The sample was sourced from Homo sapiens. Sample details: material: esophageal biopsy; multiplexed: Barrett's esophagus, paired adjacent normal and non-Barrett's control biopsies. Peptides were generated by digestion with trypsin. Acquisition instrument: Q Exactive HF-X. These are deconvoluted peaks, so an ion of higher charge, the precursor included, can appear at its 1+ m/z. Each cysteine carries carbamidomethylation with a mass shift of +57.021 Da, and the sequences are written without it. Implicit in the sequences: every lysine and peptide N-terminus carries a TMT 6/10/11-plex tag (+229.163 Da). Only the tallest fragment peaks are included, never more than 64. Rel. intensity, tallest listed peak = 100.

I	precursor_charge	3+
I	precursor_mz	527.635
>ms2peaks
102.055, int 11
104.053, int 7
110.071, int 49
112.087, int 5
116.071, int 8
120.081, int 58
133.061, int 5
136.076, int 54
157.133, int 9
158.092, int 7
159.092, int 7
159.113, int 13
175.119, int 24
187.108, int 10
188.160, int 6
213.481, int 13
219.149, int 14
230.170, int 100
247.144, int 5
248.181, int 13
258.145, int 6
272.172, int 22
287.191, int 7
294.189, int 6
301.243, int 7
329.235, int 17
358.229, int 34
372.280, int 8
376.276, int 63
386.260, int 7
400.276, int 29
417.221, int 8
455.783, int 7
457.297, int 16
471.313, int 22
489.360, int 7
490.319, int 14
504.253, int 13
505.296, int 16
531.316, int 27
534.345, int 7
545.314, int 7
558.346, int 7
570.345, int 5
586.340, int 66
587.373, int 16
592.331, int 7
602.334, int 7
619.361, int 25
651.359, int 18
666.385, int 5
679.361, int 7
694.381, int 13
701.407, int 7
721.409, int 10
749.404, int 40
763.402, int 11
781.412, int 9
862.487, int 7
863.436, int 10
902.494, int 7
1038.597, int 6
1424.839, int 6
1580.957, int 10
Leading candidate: GLMYSVNPNK 99%
Explained intensity: 35%; Species: Homo sapiens; Neutral mass: 1579.883 Da; Residues the ladder does not order: V6-N7
Ions assigned: 104.053 = M immonium, 136.076 = Y immonium, 230.170 = intact tag, 287.191 = b1, 294.189 = y3(2+), 372.280 = a2, 376.276 = y1, 400.276 = b2, 490.319 = y2, 531.316 = b3, 570.345 = y3-NH3, 587.373 = y3, 666.385 = a4, 694.381 = b4, 763.402 = b5-H2O, 781.412 = b5